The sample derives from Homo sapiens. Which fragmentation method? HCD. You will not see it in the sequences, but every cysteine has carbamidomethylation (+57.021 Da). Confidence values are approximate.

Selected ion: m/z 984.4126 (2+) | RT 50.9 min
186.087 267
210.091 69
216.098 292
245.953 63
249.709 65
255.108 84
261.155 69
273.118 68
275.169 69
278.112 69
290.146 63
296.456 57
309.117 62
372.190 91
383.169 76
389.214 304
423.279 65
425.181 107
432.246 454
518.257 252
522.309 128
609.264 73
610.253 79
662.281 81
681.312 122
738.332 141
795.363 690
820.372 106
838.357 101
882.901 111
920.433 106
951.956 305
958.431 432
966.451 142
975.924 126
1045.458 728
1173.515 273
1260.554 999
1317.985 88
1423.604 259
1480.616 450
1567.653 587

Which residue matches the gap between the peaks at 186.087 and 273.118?
The match is serine (S): gap 87.031, residue mass 87.032.

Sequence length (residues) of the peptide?
Residue count: 18.

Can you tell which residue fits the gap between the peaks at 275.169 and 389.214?
A residue mass of 114.043, that of asparagine (N), matches the observed gap of 114.045.

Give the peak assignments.
* 1260.554 = y11
* 1045.458 = y9
* 795.363 = y7
* 1567.653 = y14
* 1480.616 = y13
* 958.431 = y8
* 389.214 = y3
* 216.098 = internal-QS
* 1173.515 = y10
* 186.087 = b2
* 1423.604 = y12
* 518.257 = y4
* 738.332 = y6
* 975.924 = prec-NH3^2
* 681.312 = y5
* 372.190 = y3-NH3
* 255.108 = b3-H2O
* 383.169 = b4-H2O
* 275.169 = y2
* 278.112 = internal-YGG
* 273.118 = b3

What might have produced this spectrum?
GQSQSGYSQSYGGYENQK [high]

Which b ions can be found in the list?
b2 and b3.

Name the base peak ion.
The signal at m/z 1260.554 is annotated y11: the last 11 residues (SQSYGGYENQK), charge 1+.